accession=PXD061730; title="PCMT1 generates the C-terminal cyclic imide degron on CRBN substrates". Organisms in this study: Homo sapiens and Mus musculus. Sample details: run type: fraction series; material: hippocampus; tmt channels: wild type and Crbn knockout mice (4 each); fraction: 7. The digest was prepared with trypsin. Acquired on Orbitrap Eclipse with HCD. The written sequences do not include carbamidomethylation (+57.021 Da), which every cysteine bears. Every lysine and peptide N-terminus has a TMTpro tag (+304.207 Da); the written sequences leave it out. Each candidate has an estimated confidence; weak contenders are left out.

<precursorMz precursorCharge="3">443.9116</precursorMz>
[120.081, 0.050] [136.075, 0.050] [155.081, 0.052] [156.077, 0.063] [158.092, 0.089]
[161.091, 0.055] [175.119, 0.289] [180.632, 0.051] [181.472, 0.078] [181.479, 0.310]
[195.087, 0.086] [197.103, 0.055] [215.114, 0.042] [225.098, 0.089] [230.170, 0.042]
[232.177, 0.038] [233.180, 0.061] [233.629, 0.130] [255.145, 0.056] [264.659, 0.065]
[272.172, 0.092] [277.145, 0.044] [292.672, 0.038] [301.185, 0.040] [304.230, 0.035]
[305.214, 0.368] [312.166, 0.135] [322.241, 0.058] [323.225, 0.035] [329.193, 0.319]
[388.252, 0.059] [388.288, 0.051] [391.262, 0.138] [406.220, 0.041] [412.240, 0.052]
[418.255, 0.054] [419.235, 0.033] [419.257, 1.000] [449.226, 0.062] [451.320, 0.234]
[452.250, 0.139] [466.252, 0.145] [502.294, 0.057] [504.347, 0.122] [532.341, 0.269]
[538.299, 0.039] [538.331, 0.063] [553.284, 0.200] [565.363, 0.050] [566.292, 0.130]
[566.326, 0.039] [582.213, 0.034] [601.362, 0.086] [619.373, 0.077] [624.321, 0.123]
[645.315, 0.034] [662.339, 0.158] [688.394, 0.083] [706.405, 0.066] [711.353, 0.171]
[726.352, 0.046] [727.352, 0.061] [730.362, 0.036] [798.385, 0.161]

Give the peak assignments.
[(175.119, "y(1)"), (272.172, "y(2)"), (329.193, "y(3)"), (466.252, "y(4)"), (233.629, "y(4)++"), (553.284, "y(5)"), (277.145, "y(5)++"), (624.321, "y(6)"), (711.353, "y(7)"), (798.385, "y(8)"), (419.257, "b(1)"), (532.341, "b(2)"), (619.373, "b(3)"), (706.405, "b(4)"), (158.092, "y(1)-NH3"), (255.145, "y(2)-NH3"), (312.166, "y(3)-NH3"), (449.226, "y(4)-NH3"), (601.362, "b(3)-H2O"), (688.394, "b(4)-H2O"), (391.262, "a(1)"), (504.347, "a(2)"), (155.081, "int GP"), (195.087, "int HG"), (197.103, "int SH-CO"), (225.098, "int SH"), (305.214, "whole tag")]

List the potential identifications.
1. NLSSASHGPR	very strong

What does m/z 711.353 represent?
The identity of the m/z 711.353 peak is y(7): the last 7 residues (SASHGPR), charge 1+.

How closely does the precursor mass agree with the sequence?
The computed m/z is 443.9113; the error is therefore +0.6 ppm.

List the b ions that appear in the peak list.
b1, b2, b3 and b4.